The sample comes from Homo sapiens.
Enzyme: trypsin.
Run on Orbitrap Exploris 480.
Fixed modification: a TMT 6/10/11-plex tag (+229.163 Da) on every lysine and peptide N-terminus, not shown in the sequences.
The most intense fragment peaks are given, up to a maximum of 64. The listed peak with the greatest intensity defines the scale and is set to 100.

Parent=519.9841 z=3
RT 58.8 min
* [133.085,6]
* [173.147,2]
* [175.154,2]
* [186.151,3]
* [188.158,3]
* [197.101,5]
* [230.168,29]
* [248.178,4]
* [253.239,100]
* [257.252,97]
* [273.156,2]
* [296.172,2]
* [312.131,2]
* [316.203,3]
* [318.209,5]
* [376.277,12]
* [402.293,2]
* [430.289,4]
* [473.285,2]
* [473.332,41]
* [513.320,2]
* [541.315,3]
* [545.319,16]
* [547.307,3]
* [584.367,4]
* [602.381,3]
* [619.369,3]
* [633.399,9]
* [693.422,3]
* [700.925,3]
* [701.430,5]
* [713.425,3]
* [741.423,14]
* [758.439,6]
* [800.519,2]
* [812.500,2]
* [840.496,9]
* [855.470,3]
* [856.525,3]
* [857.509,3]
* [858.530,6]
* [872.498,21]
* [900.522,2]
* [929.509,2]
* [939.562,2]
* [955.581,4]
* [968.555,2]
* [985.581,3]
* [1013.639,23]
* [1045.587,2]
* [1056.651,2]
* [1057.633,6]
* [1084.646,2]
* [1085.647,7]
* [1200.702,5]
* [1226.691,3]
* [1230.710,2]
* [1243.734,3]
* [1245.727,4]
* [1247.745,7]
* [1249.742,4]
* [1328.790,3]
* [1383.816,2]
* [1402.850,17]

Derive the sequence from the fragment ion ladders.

The precursor m/z of 519.9841 at charge 3+ translates to a neutral mass of 1556.930 Da.

y ladder from the C-terminus, baseline water + proton = 19.018:
y1 376.277: +357.259 = K(+229.16)
y2 473.332: +97.055 = P
y3 602.381: +129.049 = E
y5 800.519: +198.138 = possibly V + V
y7 1013.639: +213.120 = tentatively G + R, or N + V, order unknown
What is left from the last y ion to MH+: 544.30 = tentatively E + W, after taking off the terminal +229.16, order unknown

From the N-terminus, the b series, with one proton (1.007) as its origin:
b2 430.289: +429.282 = tentatively L/I + S, or T + V, after taking off the terminal +229.16, order unknown
b3 545.319: +115.030 = D
b5 758.439: +213.120 = tentatively G + R, or N + V, order unknown
b6 857.509: +99.070 = V

From b 857.509, y 602.381 and the neutral mass: 99.06 = V

These steps get as far as [gap 429.282]D[gap 213.120]VVEPK, leaving the gaps open.

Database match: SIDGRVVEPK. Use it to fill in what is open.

(tmt)-SI accounts for the 429.282 gap (calc. 429.279).
GR accounts for the 213.120 gap (calc. 213.123).
The peptide's calculated mass is 1556.929 Da.

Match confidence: 0.99
Fragment matches:
376.277: y1
473.332: y2
602.381: y3
800.519: y5
1013.639: y7
430.289: b2
545.319: b3
758.439: b5
857.509: b6
584.367: y3-18
741.423: b5-17
840.496: b6-17
939.562: b7-17
402.293: a2